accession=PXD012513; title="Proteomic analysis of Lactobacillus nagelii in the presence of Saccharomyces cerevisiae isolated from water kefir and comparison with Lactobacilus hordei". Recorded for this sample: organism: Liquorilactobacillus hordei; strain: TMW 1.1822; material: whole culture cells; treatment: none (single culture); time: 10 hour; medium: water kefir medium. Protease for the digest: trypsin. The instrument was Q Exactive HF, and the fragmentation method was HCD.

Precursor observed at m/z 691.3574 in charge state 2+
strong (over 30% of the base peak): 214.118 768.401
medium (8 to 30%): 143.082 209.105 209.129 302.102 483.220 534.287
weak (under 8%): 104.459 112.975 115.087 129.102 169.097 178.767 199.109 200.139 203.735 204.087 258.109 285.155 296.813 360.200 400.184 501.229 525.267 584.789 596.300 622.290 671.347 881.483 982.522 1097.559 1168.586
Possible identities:
- AAAAN[Deamidated]TIPHSTGAAK 99%
Mods: deamidation on N5
Formula: C58H96N18O21
Precursor mass error: +0.4 ppm
Matched intensity: 73%
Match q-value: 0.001
Organism: Liquorilactobacillus hordei
Observed mass: 1380.700 Da
Labelled peaks:
a(2)	115.087
y(1)-H2O	129.102
b(2)	143.082
y(2)-H2O	200.139
b(3)	214.118
int(AAN[Deamidated])	258.109
b(4)	285.155
b(5)	400.184
b(6)-H2O	483.220
b(6)	501.229
y(6)	534.287
b(7)-H2O	596.300
y(7)	671.347
y(8)	768.401
y(9)	881.483
y(10)	982.522
y(11)	1097.559
y(12)	1168.586